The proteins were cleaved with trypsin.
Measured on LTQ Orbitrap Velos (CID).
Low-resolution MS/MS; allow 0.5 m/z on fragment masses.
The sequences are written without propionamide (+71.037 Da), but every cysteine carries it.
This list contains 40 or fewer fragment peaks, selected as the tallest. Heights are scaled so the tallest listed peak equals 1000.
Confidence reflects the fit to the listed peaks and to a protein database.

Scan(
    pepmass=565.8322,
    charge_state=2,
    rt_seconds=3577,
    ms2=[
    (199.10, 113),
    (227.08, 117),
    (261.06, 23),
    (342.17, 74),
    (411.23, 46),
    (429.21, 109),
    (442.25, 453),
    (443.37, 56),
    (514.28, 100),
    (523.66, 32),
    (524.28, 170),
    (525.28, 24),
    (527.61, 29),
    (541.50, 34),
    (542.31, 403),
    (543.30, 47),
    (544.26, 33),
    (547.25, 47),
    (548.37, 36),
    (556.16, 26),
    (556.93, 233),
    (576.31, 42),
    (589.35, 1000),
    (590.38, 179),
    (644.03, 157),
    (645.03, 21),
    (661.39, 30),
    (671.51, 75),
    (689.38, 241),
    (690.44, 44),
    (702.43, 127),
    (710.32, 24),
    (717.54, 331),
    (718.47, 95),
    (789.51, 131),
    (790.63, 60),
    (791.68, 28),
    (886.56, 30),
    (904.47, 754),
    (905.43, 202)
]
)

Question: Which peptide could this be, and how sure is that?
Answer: LIDSLFPVAR (very strong)

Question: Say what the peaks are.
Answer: 589.35 -> y5; 904.47 -> y8; 442.25 -> y4; 542.31 -> b5; 689.38 -> b6; 556.93 -> prec-H2O^2; 905.43 -> y8 isotope; 590.38 -> y5 isotope; 524.28 -> b5-H2O; 789.51 -> y7; 702.43 -> y6; 227.08 -> b2; 199.10 -> a2; 429.21 -> b4; 514.28 -> a5; 671.51 -> b6-H2O; 342.17 -> b3; 790.63 -> y7 isotope; 443.37 -> y4 isotope; 543.30 -> b5 isotope; 411.23 -> b4-H2O; 690.44 -> b6 isotope; 886.56 -> y8-H2O; 661.39 -> a6

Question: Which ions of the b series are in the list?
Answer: b2, b3, b4, b5 and b6.

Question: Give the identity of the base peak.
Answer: m/z: 589.35 | Ion: y5 | Description: the last 5 residues (FPVAR), charge 1+

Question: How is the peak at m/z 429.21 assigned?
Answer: m/z 429.21 represents b4, namely the first 4 residues (LIDS), charge 1+.